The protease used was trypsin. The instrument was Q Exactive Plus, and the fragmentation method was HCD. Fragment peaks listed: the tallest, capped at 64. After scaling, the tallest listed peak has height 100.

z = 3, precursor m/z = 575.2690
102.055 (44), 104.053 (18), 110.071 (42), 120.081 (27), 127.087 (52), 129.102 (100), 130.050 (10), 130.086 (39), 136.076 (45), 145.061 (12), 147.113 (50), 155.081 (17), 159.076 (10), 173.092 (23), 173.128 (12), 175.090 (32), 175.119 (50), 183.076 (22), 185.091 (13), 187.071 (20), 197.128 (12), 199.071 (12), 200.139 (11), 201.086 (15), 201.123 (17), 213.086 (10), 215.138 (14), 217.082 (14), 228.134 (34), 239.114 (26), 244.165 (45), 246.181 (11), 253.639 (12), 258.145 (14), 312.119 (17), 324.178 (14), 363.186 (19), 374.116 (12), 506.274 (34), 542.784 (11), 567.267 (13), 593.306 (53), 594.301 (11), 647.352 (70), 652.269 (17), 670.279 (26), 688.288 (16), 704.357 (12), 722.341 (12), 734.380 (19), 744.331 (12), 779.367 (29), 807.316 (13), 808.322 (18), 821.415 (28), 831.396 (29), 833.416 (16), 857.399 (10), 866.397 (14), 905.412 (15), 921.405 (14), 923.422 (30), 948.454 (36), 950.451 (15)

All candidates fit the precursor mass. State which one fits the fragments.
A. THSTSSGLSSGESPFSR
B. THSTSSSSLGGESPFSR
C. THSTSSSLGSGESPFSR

C fits best.

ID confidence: very strong
Identified fragments:
- E immonium, 102.06
- H immonium, 110.07
- F immonium, 120.08
- y1, 175.12
- b2, 239.11
- y4++, 253.64
- int. SLG, 258.15
- y4, 506.27
- y5, 593.31
- b7-H2O, 670.28
- b7, 688.29
- y6, 722.34
- y7, 779.37
- y8, 866.40
- y9-H2O, 905.41
- y9, 923.42